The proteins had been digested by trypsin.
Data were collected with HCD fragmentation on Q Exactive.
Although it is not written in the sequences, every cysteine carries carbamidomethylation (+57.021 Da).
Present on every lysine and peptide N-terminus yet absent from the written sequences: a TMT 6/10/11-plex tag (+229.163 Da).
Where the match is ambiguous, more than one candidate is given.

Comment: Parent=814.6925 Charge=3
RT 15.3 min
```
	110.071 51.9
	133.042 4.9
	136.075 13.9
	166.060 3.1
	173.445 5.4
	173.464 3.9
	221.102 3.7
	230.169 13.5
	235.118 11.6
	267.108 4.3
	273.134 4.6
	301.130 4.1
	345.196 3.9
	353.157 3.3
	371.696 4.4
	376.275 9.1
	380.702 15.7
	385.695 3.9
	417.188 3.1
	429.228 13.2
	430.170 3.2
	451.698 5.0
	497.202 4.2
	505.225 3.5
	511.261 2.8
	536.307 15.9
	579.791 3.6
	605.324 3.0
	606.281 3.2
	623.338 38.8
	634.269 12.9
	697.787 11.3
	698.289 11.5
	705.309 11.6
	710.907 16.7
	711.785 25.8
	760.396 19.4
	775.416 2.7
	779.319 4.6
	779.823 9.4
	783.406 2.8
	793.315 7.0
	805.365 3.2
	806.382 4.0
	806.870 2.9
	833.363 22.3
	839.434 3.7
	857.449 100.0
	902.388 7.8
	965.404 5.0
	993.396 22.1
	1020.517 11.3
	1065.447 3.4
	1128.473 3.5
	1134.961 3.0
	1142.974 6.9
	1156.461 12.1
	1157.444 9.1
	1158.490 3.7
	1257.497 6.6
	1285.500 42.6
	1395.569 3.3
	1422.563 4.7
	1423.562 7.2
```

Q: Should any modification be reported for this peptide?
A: No modifications to list.

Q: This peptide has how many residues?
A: Residue count: 15.

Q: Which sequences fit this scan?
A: DCEAQCYEHYPHSCK - secure

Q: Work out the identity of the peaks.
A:
* 857.449 = y5+
* 110.071 = imm. H
* 1285.500 = b8+
* 623.338 = y3+
* 711.785 = b9++
* 833.363 = b5+
* 993.396 = b6+
* 760.396 = y4+
* 536.307 = y2+
* 380.702 = y4++
* 136.075 = imm. Y
* 230.169 = whole tag
* 429.228 = y5++
* 634.269 = b3+
* 1156.461 = b7+
* 235.118 = int(PH)
* 705.309 = b4+
* 1020.517 = y6+
* 376.275 = y1+
* 1423.562 = b9+ 13C
* 793.315 = b10++
* 965.404 = a6+
* 133.042 = imm. C(cam)
* 1422.563 = b9+
* 273.134 = int(HY-CO)
* 371.696 = y4-H2O++
* 267.108 = int(EH)
* 301.130 = int(HY)
* 345.196 = b1+
* 839.434 = y5-H2O+
* 505.225 = b2+
* 606.281 = a3+
* 805.365 = y10++
* 430.170 = int(YEH)
* 605.324 = y3-H2O+

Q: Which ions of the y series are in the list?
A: y1, y2, y3, y4, y5, y6 and y10.

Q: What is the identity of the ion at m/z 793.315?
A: m/z 793.315 = b10++; the first 10 residues (DCEAQCYEHY), charge 2+.

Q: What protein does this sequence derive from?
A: Defensin-like protein 205 (At3g05730, Q9M9M3), residues 48 to 62 (other genes whose proteins hold it: 1).